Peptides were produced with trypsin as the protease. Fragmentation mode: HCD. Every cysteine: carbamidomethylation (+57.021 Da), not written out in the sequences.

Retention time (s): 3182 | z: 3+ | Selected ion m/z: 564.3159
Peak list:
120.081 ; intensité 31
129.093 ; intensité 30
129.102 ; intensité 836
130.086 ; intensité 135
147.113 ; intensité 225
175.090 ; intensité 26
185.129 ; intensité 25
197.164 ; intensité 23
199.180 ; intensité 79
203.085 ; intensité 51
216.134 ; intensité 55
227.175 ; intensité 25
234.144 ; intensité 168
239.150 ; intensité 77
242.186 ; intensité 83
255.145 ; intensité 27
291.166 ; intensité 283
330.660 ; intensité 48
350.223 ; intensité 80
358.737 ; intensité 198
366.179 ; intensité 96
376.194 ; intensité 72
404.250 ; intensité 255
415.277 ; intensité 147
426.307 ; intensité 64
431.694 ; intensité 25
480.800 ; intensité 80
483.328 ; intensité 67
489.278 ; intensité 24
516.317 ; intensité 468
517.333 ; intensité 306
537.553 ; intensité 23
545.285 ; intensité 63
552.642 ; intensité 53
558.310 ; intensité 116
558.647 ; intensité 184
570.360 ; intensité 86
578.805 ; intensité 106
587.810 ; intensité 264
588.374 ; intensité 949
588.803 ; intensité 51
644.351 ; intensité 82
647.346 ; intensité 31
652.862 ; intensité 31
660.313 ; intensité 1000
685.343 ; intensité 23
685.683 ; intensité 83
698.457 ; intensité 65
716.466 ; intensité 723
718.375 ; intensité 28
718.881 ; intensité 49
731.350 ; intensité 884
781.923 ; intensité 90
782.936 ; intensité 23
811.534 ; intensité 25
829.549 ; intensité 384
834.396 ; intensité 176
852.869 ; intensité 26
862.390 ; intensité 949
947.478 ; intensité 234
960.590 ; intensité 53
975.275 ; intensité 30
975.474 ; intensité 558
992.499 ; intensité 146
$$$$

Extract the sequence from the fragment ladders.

The precursor appears at m/z 564.3159 with charge 3+; its neutral mass is 1689.926 Da.

The y series is read from the C-terminus and starts from water plus a proton (19.018):
y1 147.113: +128.095 = K
y2 234.144: +87.031 = S
y3 291.166: +57.022 = G
y4 404.250: +113.084 = L/I
y5 517.333: +113.083 = L/I
y6 588.374: +71.041 = A
y7 716.466: +128.092 = K
y8 829.549: +113.083 = L/I
y9 960.590: +131.041 = M
From the last y ion to the whole peptide (MH+): 730.34 = a gap, left open

b series, read from the N-terminus, beginning at a proton (1.007):
b? 545.285: +544.278 = a gap, left open
b? 660.313: +115.028 = D
b? 731.350: +71.037 = A
b? 862.390: +131.040 = M
b? 975.474: +113.084 = L/I

The steps fix [544.278]DAMLKALLGSK, where a mass stands for residues that they leave open. L is written for L/I.

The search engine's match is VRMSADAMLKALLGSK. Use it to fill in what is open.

544.278: VRMSA, 544.279 by calculation
The peptide's calculated mass is 1689.927 Da.

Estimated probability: 99%
Annotated peaks:
660.31	b6
862.39	b8
588.37	y6
731.35	b7
129.10	y1-H2O
716.47	y7
975.47	b9
516.32	y10++
829.55	y8
517.33	y5
291.17	y3
587.81	b11++
404.25	y4
947.48	a9
147.11	y1
358.74	y7++
558.65	parent-H2O+++ M+1
834.40	a8
234.14	y2
415.28	y8++
130.09	y1-NH3
558.31	parent-H2O+++
578.81	b11-H2O++
366.18	b7++
570.36	y6-H2O
242.19	LK internal
644.35	b12++
350.22	y7-NH3++
480.80	y9++
199.18	LL-CO internal
239.15	b2-NH3
698.46	y7-H2O
426.31	LKAL internal
545.29	b5
216.13	y2-H2O
960.59	y9
203.09	AM internal
330.66	b6++
652.86	y13++
120.08	b2-NH3++
175.09	AM-CO internal
431.69	b8++
227.18	LL internal
811.53	y8-H2O
185.13	AL internal